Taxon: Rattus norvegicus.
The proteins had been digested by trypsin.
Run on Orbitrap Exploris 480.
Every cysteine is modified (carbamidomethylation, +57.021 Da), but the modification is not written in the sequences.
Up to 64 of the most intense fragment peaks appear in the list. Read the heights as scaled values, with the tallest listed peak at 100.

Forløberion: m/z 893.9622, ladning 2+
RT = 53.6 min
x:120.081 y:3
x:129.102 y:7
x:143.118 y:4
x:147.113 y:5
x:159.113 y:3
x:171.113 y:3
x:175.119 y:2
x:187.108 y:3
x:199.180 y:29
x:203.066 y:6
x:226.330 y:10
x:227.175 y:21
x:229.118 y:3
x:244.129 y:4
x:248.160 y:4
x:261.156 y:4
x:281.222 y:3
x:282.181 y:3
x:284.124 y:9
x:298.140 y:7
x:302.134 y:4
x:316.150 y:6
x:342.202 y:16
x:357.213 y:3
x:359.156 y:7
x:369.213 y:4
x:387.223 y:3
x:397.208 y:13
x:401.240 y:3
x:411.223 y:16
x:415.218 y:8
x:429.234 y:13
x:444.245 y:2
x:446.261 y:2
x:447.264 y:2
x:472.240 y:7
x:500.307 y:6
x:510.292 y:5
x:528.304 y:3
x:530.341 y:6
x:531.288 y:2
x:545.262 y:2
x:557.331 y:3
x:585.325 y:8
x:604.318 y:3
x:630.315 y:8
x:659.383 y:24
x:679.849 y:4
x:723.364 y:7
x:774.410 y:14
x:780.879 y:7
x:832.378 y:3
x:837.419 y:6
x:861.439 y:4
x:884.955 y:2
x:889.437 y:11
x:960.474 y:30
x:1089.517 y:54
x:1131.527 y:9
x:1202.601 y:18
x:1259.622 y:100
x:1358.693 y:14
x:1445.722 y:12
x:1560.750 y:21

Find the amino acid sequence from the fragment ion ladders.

The precursor m/z of 893.9622 at charge 2+ translates to a neutral mass of 1785.910 Da.

Here is the y series, read from the C-terminus and starting from water plus a proton (19.018):
y1 147.113: +128.095 = K
y2 261.156: +114.043 = N
y4 530.341: +269.185 = possibly L/I + R
y5 659.383: +129.042 = E
y6 774.410: +115.027 = D
y7 889.437: +115.027 = D
y8 960.474: +71.037 = A
y9 1089.517: +129.043 = E
y10 1202.601: +113.084 = L/I
y11 1259.622: +57.021 = G
y12 1358.693: +99.071 = V
y13 1445.722: +87.029 = S
y14 1560.750: +115.028 = D
From: last y ion; to: whole peptide (MH+); difference: 226.17 = tentatively L/I + L/I

For the b series, read from the N-terminus and start from a proton (1.007):
b2 227.175: +226.168 = tentatively L/I + L/I
b3 342.202: +115.027 = D
b4 429.234: +87.032 = S
b5 528.304: +99.070 = V
b6 585.325: +57.021 = G

Partial sequence: [gap 226.168]DSVGLEADDE[gap 269.185]NK. L stands for leucine or isoleucine, which have the same mass.

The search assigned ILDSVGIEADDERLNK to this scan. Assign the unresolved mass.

- IL: calculated 226.168, observed 226.168
- RL: calculated 269.185, observed 269.185
The peptide's calculated mass is 1785.911 Da.

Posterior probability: 0.99
Peaks accounted for: 147.113 is y1; 261.156 is y2; 530.341 is y4; 659.383 is y5; 774.410 is y6; 889.437 is y7; 960.474 is y8; 1089.517 is y9; 545.262 is y9^2; 1202.601 is y10; 1259.622 is y11; 630.315 is y11^2; 1358.693 is y12; 679.849 is y12^2; 1445.722 is y13; 723.364 is y13^2; 1560.750 is y14; 780.879 is y14^2; 837.419 is y15^2; 227.175 is b2; 342.202 is b3; 429.234 is b4; 528.304 is b5; 585.325 is b6; 129.102 is y1-18; 244.129 is y2-17; 357.213 is y3-17; 411.223 is b4-18; 510.292 is b5-18; 199.180 is a2; 401.240 is a4; 500.307 is a5; 557.331 is a6; 884.955 is p-18^2; 143.118 is internal GI-28; 159.113 is internal SV-28; 171.113 is internal GI; 187.108 is internal SV; 203.066 is internal DS; 229.118 is internal LD; 284.124 is internal DSV-18; 298.140 is internal LDS-18; 302.134 is internal DSV; 316.150 is internal LDS; 359.156 is internal DSVG; 415.218 is internal LDSV